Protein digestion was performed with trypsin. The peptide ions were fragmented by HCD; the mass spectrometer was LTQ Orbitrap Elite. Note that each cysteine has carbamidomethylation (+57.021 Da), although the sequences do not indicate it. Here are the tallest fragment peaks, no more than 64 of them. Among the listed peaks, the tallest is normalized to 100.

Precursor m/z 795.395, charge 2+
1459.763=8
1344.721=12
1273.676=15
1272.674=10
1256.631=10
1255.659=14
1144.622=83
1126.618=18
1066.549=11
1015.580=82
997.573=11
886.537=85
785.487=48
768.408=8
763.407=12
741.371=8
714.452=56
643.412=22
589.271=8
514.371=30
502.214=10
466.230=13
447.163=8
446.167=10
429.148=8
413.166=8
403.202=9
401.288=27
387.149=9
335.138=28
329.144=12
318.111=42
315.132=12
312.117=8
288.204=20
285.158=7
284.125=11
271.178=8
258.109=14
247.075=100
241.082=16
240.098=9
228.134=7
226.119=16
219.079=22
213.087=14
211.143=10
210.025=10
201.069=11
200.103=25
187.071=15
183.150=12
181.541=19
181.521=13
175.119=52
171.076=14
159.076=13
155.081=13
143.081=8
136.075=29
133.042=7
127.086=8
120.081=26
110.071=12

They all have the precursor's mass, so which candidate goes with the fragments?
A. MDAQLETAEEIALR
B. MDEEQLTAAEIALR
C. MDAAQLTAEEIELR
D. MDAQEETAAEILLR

D; MDAQEETAAEILLR.

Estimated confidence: confident
Fragment matches:
m/z 175.119: y1+
m/z 288.204: y2+
m/z 401.288: y3+
m/z 514.371: y4+
m/z 643.412: y5+
m/z 714.452: y6+
m/z 785.487: y7+
m/z 886.537: y8+
m/z 1015.580: y9+
m/z 1144.622: y10+
m/z 1272.674: y11+
m/z 247.075: b2+
m/z 318.111: b3+
m/z 446.167: b4+
m/z 271.178: y2-NH3+
m/z 997.573: y9-H2O+
m/z 1126.618: y10-H2O+
m/z 1255.659: y11-NH3+
m/z 429.148: b4-NH3+
m/z 219.079: a2+
m/z 143.081: internal AA
m/z 159.076: internal DA-CO
m/z 187.071: internal DA
m/z 200.103: internal AQ
m/z 240.098: internal QE-H2O
m/z 258.109: internal QE
m/z 315.132: internal DAQ
m/z 329.144: internal AQE
m/z 387.149: internal QEE
m/z 1273.676: y11+ iso1